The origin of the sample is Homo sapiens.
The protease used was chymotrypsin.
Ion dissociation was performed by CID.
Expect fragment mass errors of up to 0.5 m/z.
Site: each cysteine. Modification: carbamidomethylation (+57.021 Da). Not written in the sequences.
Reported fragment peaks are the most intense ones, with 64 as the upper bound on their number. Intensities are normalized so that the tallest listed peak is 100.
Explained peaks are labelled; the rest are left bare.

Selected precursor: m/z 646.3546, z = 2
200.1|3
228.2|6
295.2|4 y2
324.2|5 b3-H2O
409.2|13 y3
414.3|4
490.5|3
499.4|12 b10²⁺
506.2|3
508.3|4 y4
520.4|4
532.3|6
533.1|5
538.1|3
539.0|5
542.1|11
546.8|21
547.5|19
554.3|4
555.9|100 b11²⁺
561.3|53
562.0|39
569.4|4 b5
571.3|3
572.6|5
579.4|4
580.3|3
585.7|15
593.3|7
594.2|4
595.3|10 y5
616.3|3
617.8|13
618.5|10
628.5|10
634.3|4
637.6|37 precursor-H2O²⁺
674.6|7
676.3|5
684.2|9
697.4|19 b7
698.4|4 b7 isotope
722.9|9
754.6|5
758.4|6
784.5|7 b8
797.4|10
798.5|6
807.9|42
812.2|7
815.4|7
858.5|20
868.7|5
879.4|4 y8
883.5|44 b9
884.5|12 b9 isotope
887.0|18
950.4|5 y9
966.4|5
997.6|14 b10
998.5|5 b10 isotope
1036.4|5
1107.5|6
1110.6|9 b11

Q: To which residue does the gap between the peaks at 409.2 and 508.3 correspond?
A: The residue mass of valine (V) is 99.1, which matches the gap of 99.1.

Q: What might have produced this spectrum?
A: DILARGASVNLY
How sure: 0.99

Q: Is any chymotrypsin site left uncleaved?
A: 2 found, after L3 and L11.